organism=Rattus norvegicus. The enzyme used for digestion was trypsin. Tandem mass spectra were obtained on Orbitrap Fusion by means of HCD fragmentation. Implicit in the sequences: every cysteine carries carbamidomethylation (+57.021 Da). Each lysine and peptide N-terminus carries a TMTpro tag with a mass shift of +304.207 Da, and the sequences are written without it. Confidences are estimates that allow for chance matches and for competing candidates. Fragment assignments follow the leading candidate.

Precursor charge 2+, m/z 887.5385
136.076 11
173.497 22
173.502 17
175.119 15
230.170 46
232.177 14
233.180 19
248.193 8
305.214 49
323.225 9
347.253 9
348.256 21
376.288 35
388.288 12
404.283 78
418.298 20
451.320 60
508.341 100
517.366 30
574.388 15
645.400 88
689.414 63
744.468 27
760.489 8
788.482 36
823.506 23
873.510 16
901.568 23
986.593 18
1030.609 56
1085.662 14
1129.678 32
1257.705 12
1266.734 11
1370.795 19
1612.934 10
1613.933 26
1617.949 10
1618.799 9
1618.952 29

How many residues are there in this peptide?
The peptide has 11 residues.

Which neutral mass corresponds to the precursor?
1773.062 Da, which is the difference m/z − 1.00728 multiplied by 2.

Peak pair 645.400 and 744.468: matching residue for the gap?
A gap of 99.068 fits valine (V), residue mass 99.068.

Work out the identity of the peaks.
305.21 (cleaved tag), 376.29 (a1), 404.28 (b1), 451.32 (y1), 508.34 (y2), 517.37 (b2), 574.39 (b3), 645.40 (y3), 689.41 (b4), 744.47 (y4), 760.49 (a5), 788.48 (b5), 873.51 (y5), 901.57 (b6), 986.59 (y6), 1030.61 (b7), 1085.66 (y7), 1129.68 (b8), 1257.71 (y9), 1266.73 (b9), 1370.80 (y10)

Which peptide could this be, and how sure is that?
VLGDVIEVHGK
Assignment confidence: very strong, 99%
Other contenders: none found

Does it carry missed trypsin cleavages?
None.

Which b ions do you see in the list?
b1, b2, b3, b4, b5, b6, b7, b8 and b9.

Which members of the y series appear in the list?
y1, y2, y3, y4, y5, y6, y7, y9 and y10.